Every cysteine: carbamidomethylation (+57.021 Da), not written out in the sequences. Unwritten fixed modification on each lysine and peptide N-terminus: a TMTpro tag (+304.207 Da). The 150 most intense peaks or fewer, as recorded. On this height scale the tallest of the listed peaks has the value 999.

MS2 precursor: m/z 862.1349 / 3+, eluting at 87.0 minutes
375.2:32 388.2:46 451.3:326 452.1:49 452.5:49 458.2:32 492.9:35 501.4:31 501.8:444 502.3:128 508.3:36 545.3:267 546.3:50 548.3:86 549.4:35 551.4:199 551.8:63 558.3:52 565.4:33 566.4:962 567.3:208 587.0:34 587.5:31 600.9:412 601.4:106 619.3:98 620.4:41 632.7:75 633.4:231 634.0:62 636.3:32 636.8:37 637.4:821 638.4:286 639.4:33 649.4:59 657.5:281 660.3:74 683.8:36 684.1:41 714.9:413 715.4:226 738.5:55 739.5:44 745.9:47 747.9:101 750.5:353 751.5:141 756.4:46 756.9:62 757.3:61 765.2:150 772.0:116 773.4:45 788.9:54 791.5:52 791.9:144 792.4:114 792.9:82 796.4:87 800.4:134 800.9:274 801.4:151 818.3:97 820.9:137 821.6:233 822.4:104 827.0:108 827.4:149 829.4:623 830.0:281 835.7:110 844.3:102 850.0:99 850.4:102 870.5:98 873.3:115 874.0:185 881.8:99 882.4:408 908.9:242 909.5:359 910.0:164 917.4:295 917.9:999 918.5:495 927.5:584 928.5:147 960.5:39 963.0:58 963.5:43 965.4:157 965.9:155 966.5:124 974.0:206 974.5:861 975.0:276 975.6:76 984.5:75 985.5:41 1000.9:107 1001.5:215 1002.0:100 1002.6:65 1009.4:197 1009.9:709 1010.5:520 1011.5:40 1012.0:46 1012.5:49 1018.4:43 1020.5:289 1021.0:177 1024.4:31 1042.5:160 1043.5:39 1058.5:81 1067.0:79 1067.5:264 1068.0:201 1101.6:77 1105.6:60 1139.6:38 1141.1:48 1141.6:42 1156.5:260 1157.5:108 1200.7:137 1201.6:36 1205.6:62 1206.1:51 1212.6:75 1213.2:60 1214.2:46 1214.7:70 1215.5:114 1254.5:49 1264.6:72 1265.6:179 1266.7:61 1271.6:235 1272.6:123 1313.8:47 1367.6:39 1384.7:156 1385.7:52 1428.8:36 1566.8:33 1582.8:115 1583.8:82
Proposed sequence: RLEIADVVIDNDGPIDGLAER [0.99]
Mass error: -0.0 ppm
Bonds covered: 14 of 20
Protein match: Dephospho-CoA kinase (coaE, A0A291Q662)
Protein positions: 165-185
Taxon: Streptomyces formicae
Order not shown by the fragments: R1-D6, G17-L18
Fragment annotation: 375.2 y3+, 501.8 b6++, 545.3 y5+, 546.3 y5+ 13C, 551.4 b7++, 600.9 b8++, 636.3 y12++, 657.5 b9++, 660.3 y6+, 714.9 b10++, 772.0 b11++, 773.4 y7+, 791.9 y15++, 829.4 b12++, 870.5 y8+, 927.5 y9+, 928.5 y9+ 13C, 963.0 b15++, 1020.5 b16++, 1042.5 y10+, 1043.5 y10+ 13C, 1101.6 b7+, 1105.6 b18++, 1141.1 b19++, 1156.5 y11+, 1157.5 y11+ 13C, 1200.7 b8+, 1201.6 b8+ 13C, 1205.6 b20++, 1271.6 y12+, 1272.6 y12+ 13C, 1313.8 b9+, 1384.7 y13+, 1385.7 y13+ 13C, 1428.8 b10+, 1582.8 y15+, 1583.8 y15+ 13C

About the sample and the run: The sample analysed here came from Streptomyces formicae. Experimental condition: material: whole-cell biomass; medium: SFM agar; time: 5 days growth. Protease used: trypsin. Fragment spectra were generated by CID and measured on Orbitrap Eclipse. Fragment masses are of low resolution, good to about 0.5 m/z.